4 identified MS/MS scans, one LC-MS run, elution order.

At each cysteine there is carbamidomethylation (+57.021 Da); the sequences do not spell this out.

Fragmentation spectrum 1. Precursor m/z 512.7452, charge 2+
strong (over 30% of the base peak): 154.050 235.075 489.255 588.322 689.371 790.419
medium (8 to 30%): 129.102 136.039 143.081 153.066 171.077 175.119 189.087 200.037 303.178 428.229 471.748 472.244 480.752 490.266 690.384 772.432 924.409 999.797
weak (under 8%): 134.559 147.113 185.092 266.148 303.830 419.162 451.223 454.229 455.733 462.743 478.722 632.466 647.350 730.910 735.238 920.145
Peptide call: SM[Oxidation]TTVWQR (prob. 0.99)
Annotation:
171.077,b2-64
175.119,y1
235.075,b2
303.178,y2
419.162,b4-18
489.255,y3
588.322,y4
689.371,y5
790.419,y6

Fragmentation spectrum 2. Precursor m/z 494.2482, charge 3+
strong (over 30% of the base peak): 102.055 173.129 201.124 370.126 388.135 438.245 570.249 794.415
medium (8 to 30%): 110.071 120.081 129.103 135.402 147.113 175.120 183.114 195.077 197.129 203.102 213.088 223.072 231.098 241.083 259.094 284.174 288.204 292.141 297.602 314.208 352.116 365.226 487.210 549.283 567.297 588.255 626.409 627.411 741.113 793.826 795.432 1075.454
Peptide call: [Acetyl]-ESEVTVGGLEPGHK (prob. 0.99)
Annotation:
102.055,Imm-E
110.071,Imm-H
129.103,y1-18
147.113,y1
173.129,int. VT-28
183.114,int. VT-18
201.124,int. VT
231.098,a2
241.083,b2-18
259.094,b2
284.174,y2
292.141,int. PGH
370.126,b3-18
388.135,b3
438.245,y4
487.210,b4
549.283,y5-18
567.297,y5
570.249,b5-18
588.255,b5
794.415,y8

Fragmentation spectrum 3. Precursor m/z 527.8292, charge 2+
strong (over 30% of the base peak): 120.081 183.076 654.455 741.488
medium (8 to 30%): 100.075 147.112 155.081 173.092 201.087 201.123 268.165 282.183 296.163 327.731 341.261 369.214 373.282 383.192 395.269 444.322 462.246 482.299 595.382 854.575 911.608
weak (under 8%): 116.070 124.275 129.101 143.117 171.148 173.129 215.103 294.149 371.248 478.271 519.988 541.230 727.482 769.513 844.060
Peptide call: [Acetyl]-TGISPLALIK (prob. 0.99)
Annotation:
116.070,a1
129.101,y1-18
147.112,y1
173.092,a2
173.129,int. IS-28
183.076,b2-18
201.087,b2
201.123,int. IS
282.183,int. PLA
296.163,b3-18
327.731,y6^2
369.214,int. SPLA
371.248,y7^2
373.282,y3
383.192,b4-18
395.269,int. PLAL
444.322,y4
654.455,y6
741.488,y7
854.575,y8
911.608,y9

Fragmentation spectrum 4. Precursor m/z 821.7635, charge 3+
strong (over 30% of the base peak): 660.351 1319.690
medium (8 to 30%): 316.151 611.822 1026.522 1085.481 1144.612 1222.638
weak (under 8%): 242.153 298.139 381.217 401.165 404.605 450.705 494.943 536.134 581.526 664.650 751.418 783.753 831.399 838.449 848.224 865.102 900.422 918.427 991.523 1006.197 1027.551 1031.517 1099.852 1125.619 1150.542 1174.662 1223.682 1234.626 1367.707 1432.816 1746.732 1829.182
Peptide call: LQAM[Oxidation]WGQSLLPPVSTSFTTGGLR (prob. 0.90)
Annotation:
242.153,b2
381.217,int. PPVS
611.822,y12^2
660.351,y13^2
751.418,y7
838.449,y8
918.427,b8
1026.522,y10
1031.517,b9
1222.638,y12
1319.690,y13

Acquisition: Species: Homo sapiens. Protein digestion was performed with trypsin. The method of fragmentation was HCD.